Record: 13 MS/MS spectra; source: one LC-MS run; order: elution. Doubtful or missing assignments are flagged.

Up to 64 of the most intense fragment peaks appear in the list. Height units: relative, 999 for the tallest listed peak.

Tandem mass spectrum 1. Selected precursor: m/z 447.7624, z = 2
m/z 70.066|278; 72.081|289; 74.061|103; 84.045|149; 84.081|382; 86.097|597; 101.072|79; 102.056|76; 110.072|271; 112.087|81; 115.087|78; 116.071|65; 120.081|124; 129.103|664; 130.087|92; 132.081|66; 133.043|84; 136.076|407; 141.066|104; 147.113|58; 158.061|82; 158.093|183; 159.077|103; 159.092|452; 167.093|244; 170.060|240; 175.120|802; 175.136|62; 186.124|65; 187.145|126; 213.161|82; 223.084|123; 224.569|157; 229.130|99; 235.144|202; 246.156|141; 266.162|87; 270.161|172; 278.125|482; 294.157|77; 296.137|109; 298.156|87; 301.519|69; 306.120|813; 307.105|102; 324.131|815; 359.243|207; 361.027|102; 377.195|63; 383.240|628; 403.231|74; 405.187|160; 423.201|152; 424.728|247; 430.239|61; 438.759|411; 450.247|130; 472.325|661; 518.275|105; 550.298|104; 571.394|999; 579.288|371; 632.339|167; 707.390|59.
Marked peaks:
| m/z | ion |
|---|---|
| 72.081 | immonium V |
| 84.045 | immonium E-H2O |
| 86.097 | immonium L/I |
| 102.056 | a1 |
| 110.072 | immonium H |
| 112.087 | immonium R-NH3 |
| 158.093 | y1-NH3 |
| 175.120 | y1 |
| 213.161 | int VL |
| 229.130 | y2-NH3 |
| 246.156 | y2 |
| 266.162 | int H(cam)V-CO |
| 294.157 | int H(cam)V |
| 296.137 | a2 |
| 306.120 | b2-H2O |
| 324.131 | b2 |
| 359.243 | y3 |
| 383.240 | y6++ |
| 405.187 | b3-H2O |
| 423.201 | b3 |
| 438.759 | parent-H2O++ |
| 472.325 | y4 |
| 518.275 | b4-H2O |
| 571.394 | y5 |
Candidate sequences:
* EH(cam)VLLAR [75%]

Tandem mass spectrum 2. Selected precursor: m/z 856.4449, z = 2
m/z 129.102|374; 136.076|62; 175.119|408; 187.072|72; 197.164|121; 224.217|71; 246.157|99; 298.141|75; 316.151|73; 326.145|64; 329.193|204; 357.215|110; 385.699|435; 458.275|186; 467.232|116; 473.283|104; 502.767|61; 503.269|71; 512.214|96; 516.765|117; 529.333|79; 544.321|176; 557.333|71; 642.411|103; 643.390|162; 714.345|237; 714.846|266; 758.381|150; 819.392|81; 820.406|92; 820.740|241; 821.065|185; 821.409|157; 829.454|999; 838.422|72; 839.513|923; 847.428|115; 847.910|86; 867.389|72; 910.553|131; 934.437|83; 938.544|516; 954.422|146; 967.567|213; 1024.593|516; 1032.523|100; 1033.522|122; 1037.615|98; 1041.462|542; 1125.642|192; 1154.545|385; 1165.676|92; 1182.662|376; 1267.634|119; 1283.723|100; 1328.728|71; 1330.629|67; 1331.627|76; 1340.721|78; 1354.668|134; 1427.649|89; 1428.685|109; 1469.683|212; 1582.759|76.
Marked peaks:
| m/z | ion |
|---|---|
| 136.076 | immonium Y |
| 175.119 | y1 |
| 298.141 | int IDS-H2O |
| 316.151 | int IDS |
| 357.215 | b3 |
| 529.333 | a5 |
| 557.333 | b5 |
| 847.428 | parent-NH3++ |
| 867.389 | y7 |
| 954.422 | y8 |
| 1041.462 | y9 |
| 1154.545 | y10 |
| 1267.634 | y11 |
| 1354.668 | y12 |
| 1469.683 | y13 |
| 1582.759 | y14 |
Candidate sequences:
* KIDSLISSTQQYGDR at M+1 [99%]
PTMs: none
Calculated mass: 1709.8584 Da

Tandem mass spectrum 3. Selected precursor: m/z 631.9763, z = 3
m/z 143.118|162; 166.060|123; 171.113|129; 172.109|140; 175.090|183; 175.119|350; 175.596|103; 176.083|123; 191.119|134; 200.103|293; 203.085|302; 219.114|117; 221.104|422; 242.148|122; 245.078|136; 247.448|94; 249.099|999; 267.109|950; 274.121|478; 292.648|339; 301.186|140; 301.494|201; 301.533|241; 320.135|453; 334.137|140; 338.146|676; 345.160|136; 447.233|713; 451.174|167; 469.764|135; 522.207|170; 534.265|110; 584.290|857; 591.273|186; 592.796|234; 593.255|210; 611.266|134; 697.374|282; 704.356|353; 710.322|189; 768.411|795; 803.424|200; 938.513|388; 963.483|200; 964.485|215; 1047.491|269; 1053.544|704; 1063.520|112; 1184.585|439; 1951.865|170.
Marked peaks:
| m/z | ion |
|---|---|
| 143.118 | int AV-CO |
| 171.113 | int AV |
| 175.090 | int AM-CO |
| 175.119 | y1 |
| 203.085 | int AM |
| 242.148 | int AAV |
| 249.099 | b2-H2O |
| 267.109 | b2 |
| 274.121 | int AMA |
| 292.648 | y5++ |
| 320.135 | b3-H2O |
| 338.146 | b3 |
| 345.160 | int AMAA |
| 447.233 | y4 |
| 451.174 | b4-H2O |
| 469.764 | y9++ |
| 584.290 | y5 |
| 592.796 | y11++ |
| 593.255 | b6-H2O |
| 611.266 | b6 |
| 697.374 | y6 |
| 704.356 | y14-H2O++ |
| 768.411 | y7 |
| 938.513 | y9 |
| 1053.544 | y10 |
| 1184.585 | y11 |
Candidate sequences:
* EHAMAAVMN(deam)GIALHGNTR [90%]
PTMs: deamidation on N9
Calculated mass: 1892.8985 Da

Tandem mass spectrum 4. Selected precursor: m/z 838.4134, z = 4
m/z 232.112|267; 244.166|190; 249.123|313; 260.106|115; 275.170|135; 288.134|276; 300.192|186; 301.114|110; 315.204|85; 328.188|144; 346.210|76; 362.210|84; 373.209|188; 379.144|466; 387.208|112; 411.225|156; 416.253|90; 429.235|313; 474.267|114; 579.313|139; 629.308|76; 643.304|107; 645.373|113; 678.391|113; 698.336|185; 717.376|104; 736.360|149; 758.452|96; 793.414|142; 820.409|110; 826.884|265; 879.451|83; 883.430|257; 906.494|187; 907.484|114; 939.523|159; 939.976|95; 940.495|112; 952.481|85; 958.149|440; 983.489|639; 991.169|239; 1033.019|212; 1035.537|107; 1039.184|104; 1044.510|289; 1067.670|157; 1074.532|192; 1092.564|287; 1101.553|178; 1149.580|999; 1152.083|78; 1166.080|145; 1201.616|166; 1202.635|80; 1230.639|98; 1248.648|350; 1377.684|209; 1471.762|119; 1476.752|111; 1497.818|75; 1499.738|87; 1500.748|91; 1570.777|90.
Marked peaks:
| m/z | ion |
|---|---|
| 300.192 | int VSL |
| 301.114 | int GQD |
| 379.144 | b3 |
| 643.304 | b11++ |
| 698.336 | y13++ |
| 736.360 | b13++ |
| 820.409 | y23+++ |
| 826.884 | y16++ |
| 879.451 | y8 |
| 883.430 | y17++ |
| 939.976 | y18++ |
| 958.149 | y27+++ |
| 983.489 | y19++ |
| 991.169 | y28+++ |
| 1033.019 | y20++ |
| 1044.510 | y29+++ |
| 1092.564 | y21-H2O++ |
| 1101.553 | y21++ |
| 1166.080 | y22++ |
Candidate sequences:
* AFC(cam)VGQDLKEHVSLLAADRESGSGQTMSTVR at M+1 [90%]
PTMs: carbamidomethylation on C3
Calculated mass: 3348.6191 Da

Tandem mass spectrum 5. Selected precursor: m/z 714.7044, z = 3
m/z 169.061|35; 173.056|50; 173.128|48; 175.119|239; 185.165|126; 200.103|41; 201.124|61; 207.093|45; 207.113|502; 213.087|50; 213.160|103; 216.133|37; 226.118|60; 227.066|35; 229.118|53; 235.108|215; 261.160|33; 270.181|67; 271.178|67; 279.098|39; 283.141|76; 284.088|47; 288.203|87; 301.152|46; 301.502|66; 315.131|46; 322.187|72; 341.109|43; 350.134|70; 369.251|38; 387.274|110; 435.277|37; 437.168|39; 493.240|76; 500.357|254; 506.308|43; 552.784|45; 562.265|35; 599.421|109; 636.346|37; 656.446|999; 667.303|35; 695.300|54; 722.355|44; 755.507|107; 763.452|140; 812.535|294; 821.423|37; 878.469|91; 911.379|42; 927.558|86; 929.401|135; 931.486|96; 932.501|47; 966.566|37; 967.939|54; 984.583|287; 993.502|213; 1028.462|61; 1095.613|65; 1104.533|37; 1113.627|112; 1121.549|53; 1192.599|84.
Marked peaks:
| m/z | ion |
|---|---|
| 173.056 | int GD |
| 175.119 | y1 |
| 185.165 | int VL-CO |
| 201.124 | int VE-CO |
| 207.113 | a2 |
| 213.160 | int VL |
| 216.133 | int SK |
| 229.118 | int VE |
| 235.108 | b2 |
| 270.181 | int GVL |
| 271.178 | y2-NH3 |
| 279.098 | int YD |
| 288.203 | y2 |
| 350.134 | b3 |
| 369.251 | int VGVL |
| 387.274 | y3 |
| 437.168 | b4 |
| 500.357 | y4 |
| 599.421 | y5 |
| 656.446 | y6 |
| 755.507 | y7 |
| 812.535 | y8 |
| 927.558 | y9 |
| 929.401 | b9 |
| 966.566 | y10-H2O |
| 984.583 | y10 |
| 1028.462 | b10 |
| 1095.613 | y11-H2O |
| 1113.627 | y11 |
Candidate sequences:
* AYDSKGSGYVEGDGVGVLVLR at M+1 [99%]
PTMs: none
Calculated mass: 2140.0800 Da

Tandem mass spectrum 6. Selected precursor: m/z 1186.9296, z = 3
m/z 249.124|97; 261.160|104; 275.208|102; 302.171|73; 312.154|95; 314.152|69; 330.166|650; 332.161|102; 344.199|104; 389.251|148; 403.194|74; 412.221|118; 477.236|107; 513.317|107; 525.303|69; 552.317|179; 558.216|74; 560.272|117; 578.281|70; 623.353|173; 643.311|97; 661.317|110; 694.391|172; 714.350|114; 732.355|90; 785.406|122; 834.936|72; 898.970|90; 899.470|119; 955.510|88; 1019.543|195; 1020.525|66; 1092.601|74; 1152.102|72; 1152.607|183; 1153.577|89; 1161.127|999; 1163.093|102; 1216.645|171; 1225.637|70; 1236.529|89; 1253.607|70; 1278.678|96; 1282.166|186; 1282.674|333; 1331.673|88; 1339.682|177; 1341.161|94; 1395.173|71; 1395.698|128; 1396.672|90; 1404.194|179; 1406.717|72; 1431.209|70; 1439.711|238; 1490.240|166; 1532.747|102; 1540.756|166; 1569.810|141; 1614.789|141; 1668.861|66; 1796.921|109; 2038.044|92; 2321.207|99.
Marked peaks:
| m/z | ion |
|---|---|
| 249.124 | int FT |
| 261.160 | int IF |
| 275.208 | y2 |
| 302.171 | a3 |
| 312.154 | b3-H2O |
| 330.166 | b3 |
| 389.251 | y3 |
| 412.221 | int QPSV |
| 477.236 | b4 |
| 525.303 | int PSVQI |
| 552.317 | y4 |
| 560.272 | b5-H2O |
| 578.281 | b5 |
| 623.353 | y5 |
| 661.317 | b6-H2O |
| 694.391 | y6 |
| 732.355 | b7-H2O |
| 785.406 | y13++ |
| 834.936 | y14++ |
| 898.970 | y15++ |
| 899.470 | y15++ iso1 |
| 955.510 | y16++ |
| 1019.543 | y17++ |
| 1092.601 | y9 |
| 1152.102 | y20-H2O++ |
| 1152.607 | y20-NH3++ |
| 1161.127 | y20++ |
| 1216.645 | y21-NH3++ |
| 1236.529 | b11 |
| 1278.678 | y11 |
| 1282.166 | y22++ |
| 1282.674 | y22++ iso1 |
| 1339.682 | y23++ |
| 1395.173 | y24-H2O++ |
| 1395.698 | y24-NH3++ |
| 1404.194 | y24++ |
| 1406.717 | y12 |
| 1431.209 | y25-NH3++ |
| 1439.711 | y25++ |
| 1490.240 | y26++ |
| 1540.756 | y27++ |
| 1569.810 | y13 |
| 1668.861 | y14 |
| 1796.921 | y15 |
| 2038.044 | y17 |
| 2321.207 | y20 |
Candidate sequences:
* SEIFTTAEDNQPSVQIQVYQGEREIAAYNKK at M+2 [99%]
PTMs: none
Calculated mass: 3555.7482 Da

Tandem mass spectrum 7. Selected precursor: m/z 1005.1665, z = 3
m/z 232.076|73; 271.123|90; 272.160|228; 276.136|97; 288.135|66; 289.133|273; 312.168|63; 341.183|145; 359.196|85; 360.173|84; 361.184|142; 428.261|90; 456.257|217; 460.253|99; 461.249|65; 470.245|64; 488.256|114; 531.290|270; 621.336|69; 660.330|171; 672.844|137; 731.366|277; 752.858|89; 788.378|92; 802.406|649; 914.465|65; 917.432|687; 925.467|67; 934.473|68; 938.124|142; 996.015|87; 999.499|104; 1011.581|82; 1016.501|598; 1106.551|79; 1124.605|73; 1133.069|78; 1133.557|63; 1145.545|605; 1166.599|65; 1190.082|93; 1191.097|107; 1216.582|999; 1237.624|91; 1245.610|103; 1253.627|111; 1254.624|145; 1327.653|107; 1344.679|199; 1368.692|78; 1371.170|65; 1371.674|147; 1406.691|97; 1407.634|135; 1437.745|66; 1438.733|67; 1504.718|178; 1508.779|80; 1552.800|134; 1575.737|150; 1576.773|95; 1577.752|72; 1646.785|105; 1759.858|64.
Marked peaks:
| m/z | ion |
|---|---|
| 232.076 | int AC(cam) |
| 272.160 | b3 |
| 276.136 | int FQ |
| 289.133 | int C(cam)K |
| 341.183 | b4-H2O |
| 359.196 | b4 |
| 360.173 | int AC(cam)K |
| 361.184 | y3 |
| 460.253 | y4 |
| 488.256 | b5-H2O |
| 531.290 | y5 |
| 660.330 | y6 |
| 672.844 | y13++ |
| 731.366 | y7 |
| 752.858 | y14++ |
| 788.378 | y15++ |
| 802.406 | y8 |
| 917.432 | y9 |
| 925.467 | b17-H2O++ |
| 934.473 | b17++ |
| 938.124 | y26+++ |
| 1016.501 | y10 |
| 1133.069 | y21++ |
| 1145.545 | y11 |
| 1190.082 | y22++ |
| 1216.582 | y12 |
| 1245.610 | y23-NH3++ |
| 1253.627 | b11 |
| 1254.624 | b11 iso1 |
| 1327.653 | y24++ |
| 1344.679 | y13 |
| 1371.170 | y25++ |
| 1371.674 | y25++ iso1 |
| 1406.691 | y26++ |
| 1437.745 | b13 |
| 1504.718 | y14 |
| 1508.779 | b14 |
| 1575.737 | y15 |
| 1646.785 | y16 |
| 1759.858 | y17 |
Candidate sequences:
* TVASFQNTKFELAAC(cam)KAEVDAAEAVADR at M+1 [99%]
PTMs: carbamidomethylation on C15
Calculated mass: 3011.4658 Da

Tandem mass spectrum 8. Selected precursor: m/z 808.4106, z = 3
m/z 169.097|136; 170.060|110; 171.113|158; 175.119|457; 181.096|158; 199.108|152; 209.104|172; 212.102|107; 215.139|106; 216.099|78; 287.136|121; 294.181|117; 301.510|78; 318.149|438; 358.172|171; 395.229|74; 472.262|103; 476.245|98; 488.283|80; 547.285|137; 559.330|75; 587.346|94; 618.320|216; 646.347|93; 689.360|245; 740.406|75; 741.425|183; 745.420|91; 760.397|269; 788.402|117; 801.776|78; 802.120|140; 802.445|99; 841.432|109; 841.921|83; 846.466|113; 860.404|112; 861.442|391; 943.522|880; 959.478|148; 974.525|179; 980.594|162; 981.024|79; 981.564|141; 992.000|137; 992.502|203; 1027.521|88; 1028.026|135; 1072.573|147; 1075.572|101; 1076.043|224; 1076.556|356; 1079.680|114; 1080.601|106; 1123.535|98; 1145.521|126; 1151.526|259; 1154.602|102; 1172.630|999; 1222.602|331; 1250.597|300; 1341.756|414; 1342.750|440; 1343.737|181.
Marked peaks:
| m/z | ion |
|---|---|
| 175.119 | y1 |
| 287.136 | y2-NH3 |
| 476.245 | y4 |
| 547.285 | y5 |
| 618.320 | y6 |
| 689.360 | y7 |
| 760.397 | y8 |
| 860.404 | b7 |
| 861.442 | y9 |
| 974.525 | y10 |
| 1075.572 | y11 |
| 1123.535 | a10 |
| 1151.526 | b10 |
| 1172.630 | y12 |
| 1222.602 | a11 |
| 1250.597 | b11 |
Candidate sequences:
* TFRDGPWYGAVPTLTAAAAATER at M+1 [99%]
PTMs: none
Calculated mass: 2421.2077 Da

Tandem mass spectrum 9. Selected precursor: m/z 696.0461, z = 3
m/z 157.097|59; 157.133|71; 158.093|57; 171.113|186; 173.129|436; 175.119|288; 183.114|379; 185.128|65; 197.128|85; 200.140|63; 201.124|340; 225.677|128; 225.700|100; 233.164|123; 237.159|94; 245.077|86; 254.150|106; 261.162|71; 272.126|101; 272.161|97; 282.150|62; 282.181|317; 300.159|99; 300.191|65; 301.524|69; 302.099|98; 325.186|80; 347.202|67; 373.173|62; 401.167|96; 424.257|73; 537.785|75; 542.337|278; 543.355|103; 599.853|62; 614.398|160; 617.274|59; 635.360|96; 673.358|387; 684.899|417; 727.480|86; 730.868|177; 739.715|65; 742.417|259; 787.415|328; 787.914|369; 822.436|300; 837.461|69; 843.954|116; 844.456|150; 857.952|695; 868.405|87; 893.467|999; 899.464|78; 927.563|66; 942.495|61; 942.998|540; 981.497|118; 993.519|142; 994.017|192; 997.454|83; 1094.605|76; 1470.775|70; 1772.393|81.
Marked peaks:
| m/z | ion |
|---|---|
| 157.133 | int AL-CO |
| 158.093 | y1-NH3 |
| 171.113 | int VA |
| 173.129 | a2 |
| 175.119 | y1 |
| 183.114 | b2-H2O |
| 185.128 | int AL |
| 201.124 | b2 |
| 254.150 | int TVA-H2O |
| 272.161 | int TVA |
| 282.181 | b3-H2O |
| 300.191 | b3 |
| 401.167 | int DVAD |
| 424.257 | b5-H2O |
| 542.337 | y10++ |
| 543.355 | y5 |
| 599.853 | y11++ |
| 614.398 | y6 |
| 635.360 | y12++ |
| 684.899 | y13++ |
| 727.480 | y7 |
| 742.417 | y14++ |
| 822.436 | y15++ |
| 857.952 | y16++ |
| 893.467 | y17++ |
| 927.563 | y9 |
| 942.998 | y18++ |
| 993.519 | y19++ |
| 994.017 | y19++ iso1 |
Candidate sequences:
* VTVAAC(cam)DVADREALAALLAR at M+1 [99%]
PTMs: carbamidomethylation on C6
Calculated mass: 2084.1048 Da

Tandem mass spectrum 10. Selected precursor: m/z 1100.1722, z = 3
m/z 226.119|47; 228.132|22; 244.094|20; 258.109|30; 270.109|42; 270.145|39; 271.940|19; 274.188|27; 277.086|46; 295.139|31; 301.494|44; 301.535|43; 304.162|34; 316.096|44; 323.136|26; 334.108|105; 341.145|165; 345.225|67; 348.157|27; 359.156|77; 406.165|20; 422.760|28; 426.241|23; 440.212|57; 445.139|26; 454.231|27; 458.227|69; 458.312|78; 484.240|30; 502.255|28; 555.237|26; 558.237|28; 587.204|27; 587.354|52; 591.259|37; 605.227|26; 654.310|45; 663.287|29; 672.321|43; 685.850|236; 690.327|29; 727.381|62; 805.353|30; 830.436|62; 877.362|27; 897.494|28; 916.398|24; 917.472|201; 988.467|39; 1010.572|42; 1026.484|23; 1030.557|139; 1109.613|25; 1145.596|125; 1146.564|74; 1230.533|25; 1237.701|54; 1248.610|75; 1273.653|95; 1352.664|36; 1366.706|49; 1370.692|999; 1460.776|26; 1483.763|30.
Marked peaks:
| m/z | ion |
|---|---|
| 226.119 | int PGA |
| 244.094 | int NE |
| 258.109 | b3-H2O |
| 274.188 | y2 |
| 277.086 | int M(ox)E |
| 316.096 | int EGM(ox)-H2O |
| 334.108 | int EGM(ox) |
| 341.145 | int PGAD |
| 345.225 | y3 |
| 348.157 | int FEA |
| 359.156 | b4-H2O |
| 454.231 | int PGADL |
| 458.227 | b5-H2O |
| 458.312 | y4 |
| 587.354 | y5 |
| 591.259 | b6 |
| 672.321 | b7-H2O |
| 685.850 | y13++ |
| 690.327 | b7 |
| 805.353 | b8 |
| 830.436 | y7 |
| 916.398 | b9-H2O |
| 917.472 | y8 |
| 1030.557 | y9 |
| 1145.596 | y10 |
| 1273.653 | y12 |
| 1352.664 | y13-H2O |
| 1370.692 | y13 |
| 1483.763 | y14 |
Candidate sequences:
* STSTVDVDEFEAAEGM(ox)ELPGADLSNEELAVR at M+1 [90%]
PTMs: oxidation on M16
Calculated mass: 3296.4878 Da

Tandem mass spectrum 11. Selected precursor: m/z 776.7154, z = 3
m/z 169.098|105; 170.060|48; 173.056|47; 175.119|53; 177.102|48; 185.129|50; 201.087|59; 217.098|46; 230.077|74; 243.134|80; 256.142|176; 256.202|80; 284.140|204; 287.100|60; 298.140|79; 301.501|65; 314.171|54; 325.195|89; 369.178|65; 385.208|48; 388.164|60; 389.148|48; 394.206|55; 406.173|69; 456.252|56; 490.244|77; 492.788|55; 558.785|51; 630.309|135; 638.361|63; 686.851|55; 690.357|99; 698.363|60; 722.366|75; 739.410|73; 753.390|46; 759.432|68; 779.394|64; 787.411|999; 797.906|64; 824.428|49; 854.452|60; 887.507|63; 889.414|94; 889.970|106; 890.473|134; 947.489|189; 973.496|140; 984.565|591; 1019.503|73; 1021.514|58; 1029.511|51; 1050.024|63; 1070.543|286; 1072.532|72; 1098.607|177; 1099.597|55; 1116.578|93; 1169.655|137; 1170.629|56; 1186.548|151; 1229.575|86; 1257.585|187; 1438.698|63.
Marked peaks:
| m/z | ion |
|---|---|
| 169.098 | int PA |
| 173.056 | int GD |
| 185.129 | int AL |
| 201.087 | y2-H2O |
| 230.077 | b3 |
| 284.140 | int PW |
| 287.100 | b4 |
| 298.140 | int PAE |
| 369.178 | int PAEA |
| 394.206 | y7++ |
| 690.357 | y6 |
| 698.363 | int PARPFE |
| 787.411 | y7 |
| 797.906 | y14++ |
| 854.452 | y15++ |
| 889.414 | b9 |
| 889.970 | y16++ |
| 890.473 | y16++ iso1 |
| 947.489 | y17++ |
| 973.496 | y8 |
| 1070.543 | y9 |
| 1186.548 | b12 |
| 1257.585 | b13 |
Candidate sequences:
* GGDGFDALRPAEAPWPARPFEA at M+1 [99%]
PTMs: none
Calculated mass: 2326.1131 Da

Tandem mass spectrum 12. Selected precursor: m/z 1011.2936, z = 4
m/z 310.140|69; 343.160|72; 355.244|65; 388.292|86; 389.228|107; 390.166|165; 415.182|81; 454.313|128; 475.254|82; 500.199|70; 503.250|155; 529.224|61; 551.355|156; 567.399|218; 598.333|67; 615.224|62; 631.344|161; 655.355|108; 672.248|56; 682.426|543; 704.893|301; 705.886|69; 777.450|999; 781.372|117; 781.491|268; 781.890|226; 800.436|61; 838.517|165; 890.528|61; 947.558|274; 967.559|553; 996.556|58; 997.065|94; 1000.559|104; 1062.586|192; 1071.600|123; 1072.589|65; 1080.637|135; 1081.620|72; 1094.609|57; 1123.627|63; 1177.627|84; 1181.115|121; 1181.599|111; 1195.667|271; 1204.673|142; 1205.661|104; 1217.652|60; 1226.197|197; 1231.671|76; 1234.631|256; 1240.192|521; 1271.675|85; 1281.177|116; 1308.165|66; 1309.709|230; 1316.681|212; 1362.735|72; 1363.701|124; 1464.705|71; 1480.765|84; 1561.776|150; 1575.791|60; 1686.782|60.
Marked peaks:
| m/z | ion |
|---|---|
| 343.160 | int LDN |
| 355.244 | b3 |
| 388.292 | y3 |
| 389.228 | y6++ |
| 390.166 | int PEY |
| 415.182 | int GELD |
| 454.313 | b4 |
| 500.199 | int PTEGD |
| 503.250 | int IPEY |
| 551.355 | y4 |
| 567.399 | b5 |
| 598.333 | b11++ |
| 615.224 | int PTEGDD |
| 631.344 | int PEYLK |
| 655.355 | b12++ |
| 682.426 | b6 |
| 704.893 | b13++ |
| 777.450 | y6 |
| 781.491 | b7 |
| 838.517 | b8 |
| 890.528 | y7 |
| 947.558 | y8 |
| 967.559 | b9 |
| 996.556 | b19++ |
| 997.065 | b19++ iso1 |
| 1062.586 | y9 |
| 1080.637 | b10 |
| 1094.609 | b21++ |
| 1177.627 | y10 |
| 1181.115 | y22++ |
| 1195.667 | b11 |
| 1204.673 | b23++ |
| 1231.671 | b24-NH3++ |
| 1234.631 | y11 |
| 1240.192 | b24++ |
| 1281.177 | y24++ |
| 1308.165 | y25-NH3++ |
| 1309.709 | b12 |
| 1316.681 | y25++ |
| 1363.701 | y12 |
| 1464.705 | y13 |
| 1480.765 | y28++ |
| 1561.776 | y14 |
| 1575.791 | b31++ |
Candidate sequences:
* RVVVLDVGELDNVASLGVRPVGYAPTEGDDGIPEYLKK at M+2 [99%]
PTMs: none
Calculated mass: 4039.1266 Da

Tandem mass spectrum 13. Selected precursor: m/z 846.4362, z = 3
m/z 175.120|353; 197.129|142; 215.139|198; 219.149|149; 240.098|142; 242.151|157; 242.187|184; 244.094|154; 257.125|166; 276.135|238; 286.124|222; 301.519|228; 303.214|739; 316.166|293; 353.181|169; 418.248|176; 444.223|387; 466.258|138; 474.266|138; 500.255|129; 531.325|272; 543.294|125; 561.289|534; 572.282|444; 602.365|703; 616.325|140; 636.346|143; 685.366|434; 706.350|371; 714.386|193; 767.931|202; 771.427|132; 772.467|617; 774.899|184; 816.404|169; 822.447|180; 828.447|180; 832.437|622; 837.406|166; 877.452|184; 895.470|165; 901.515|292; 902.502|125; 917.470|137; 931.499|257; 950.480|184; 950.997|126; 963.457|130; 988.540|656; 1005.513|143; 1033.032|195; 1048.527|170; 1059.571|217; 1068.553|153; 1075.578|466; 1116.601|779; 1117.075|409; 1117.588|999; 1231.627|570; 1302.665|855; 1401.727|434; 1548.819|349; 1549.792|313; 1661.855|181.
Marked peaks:
| m/z | ion |
|---|---|
| 242.151 | int QL |
| 244.094 | int ADG |
| 257.125 | int QQ |
| 276.135 | a3 |
| 286.124 | b3-H2O |
| 303.214 | y2 |
| 316.166 | int PAF |
| 418.248 | y3 |
| 444.223 | int PAFQ |
| 531.325 | y4 |
| 572.282 | int PAFQQ |
| 602.365 | y5 |
| 616.325 | y12++ |
| 685.366 | int PAFQQL |
| 772.467 | y7 |
| 774.899 | y15++ |
| 822.447 | y16-H2O++ |
| 895.470 | y17++ |
| 901.515 | y8 |
| 950.997 | y18-NH3++ |
| 988.540 | y9 |
| 1033.032 | y19++ |
| 1059.571 | y10 |
| 1068.553 | y20++ |
| 1116.601 | y11 |
| 1117.075 | y21++ |
| 1231.627 | y12 |
| 1302.665 | y13 |
| 1401.727 | y14 |
| 1548.819 | y15 |
| 1661.855 | y16 |
Candidate sequences:
* ATMPAFQQLFVADGASEGIALDRK at M+1 [99%]
PTMs: none
Calculated mass: 2535.2792 Da

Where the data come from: The sample comes from Streptomyces peucetius subsp. caesius. Biomass lysed in SDS buffer, chloroform-methanol precipitation, RapiGest, DTT/iodoacetamide, trypsin digestion, StageTip C18 desalting; nanoLC (HSS T3 C18) on Q Exactive HF, positive DDA, MaxQuant LFQ. The enzyme used for digestion was trypsin. Acquisition: HCD on Q Exactive HF.